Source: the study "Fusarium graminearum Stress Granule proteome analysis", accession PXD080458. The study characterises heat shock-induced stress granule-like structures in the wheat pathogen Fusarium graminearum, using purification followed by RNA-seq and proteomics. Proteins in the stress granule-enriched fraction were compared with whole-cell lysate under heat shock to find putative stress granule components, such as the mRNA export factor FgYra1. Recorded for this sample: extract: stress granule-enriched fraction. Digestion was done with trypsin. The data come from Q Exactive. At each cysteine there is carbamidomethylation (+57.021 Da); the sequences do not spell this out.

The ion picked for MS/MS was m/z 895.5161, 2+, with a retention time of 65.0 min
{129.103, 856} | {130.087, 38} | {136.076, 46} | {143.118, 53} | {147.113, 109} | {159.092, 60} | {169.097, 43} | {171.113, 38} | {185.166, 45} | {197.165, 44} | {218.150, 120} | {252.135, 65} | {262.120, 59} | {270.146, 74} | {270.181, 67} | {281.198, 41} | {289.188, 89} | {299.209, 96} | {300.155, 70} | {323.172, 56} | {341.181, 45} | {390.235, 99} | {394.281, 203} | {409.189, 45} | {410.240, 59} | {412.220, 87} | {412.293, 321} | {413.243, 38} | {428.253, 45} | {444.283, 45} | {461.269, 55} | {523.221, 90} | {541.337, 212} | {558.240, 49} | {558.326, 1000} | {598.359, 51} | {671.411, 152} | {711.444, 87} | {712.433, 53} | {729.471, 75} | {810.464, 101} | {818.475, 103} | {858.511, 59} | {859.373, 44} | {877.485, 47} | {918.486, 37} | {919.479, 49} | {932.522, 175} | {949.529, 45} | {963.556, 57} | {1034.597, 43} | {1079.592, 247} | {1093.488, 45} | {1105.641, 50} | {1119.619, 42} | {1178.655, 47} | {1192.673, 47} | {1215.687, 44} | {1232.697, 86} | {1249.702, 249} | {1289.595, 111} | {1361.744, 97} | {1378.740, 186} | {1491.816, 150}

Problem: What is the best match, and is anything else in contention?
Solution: GLKLEGLFNFLPATAAK 0.99

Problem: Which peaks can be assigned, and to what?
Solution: 129.103 [y1-H2O], 130.087 [y1-NH3], 143.118 [a2], 147.113 [y1], 169.097 [internal-PA], 171.113 [b2], 218.150 [y2], 252.135 [internal-PAT-H2O], 262.120 [internal-FN], 270.146 [internal-PAT], 281.198 [b3-H2O], 289.188 [y3], 299.209 [b3], 300.155 [internal-LEG], 341.181 [internal-PATA], 390.235 [y4], 394.281 [b4-H2O], 409.189 [internal-FNF], 412.220 [internal-PATAA], 412.293 [b4], 413.243 [internal-LEGL], 428.253 [internal-KLEG], 461.269 [y5], 541.337 [b5], 558.326 [y6], 598.359 [b6], 671.411 [y7], 711.444 [b7], 810.464 [y15²⁺], 818.475 [y8], 858.511 [b8], 932.522 [y9], 1079.592 [y10], 1119.619 [b10], 1192.673 [y11], 1215.687 [b11-NH3], 1232.697 [b11], 1249.702 [y12], 1378.740 [y13], 1491.816 [y14]

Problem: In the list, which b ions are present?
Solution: b2, b3, b4, b5, b6, b7, b8, b10 and b11.

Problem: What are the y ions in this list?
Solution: y1, y2, y3, y4, y5, y6, y7, y8, y9, y10, y11, y12, y13, y14 and y15.

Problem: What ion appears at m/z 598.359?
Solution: The m/z 598.359 peak is b6, meaning the first 6 residues (GLKLEG), charge 1+.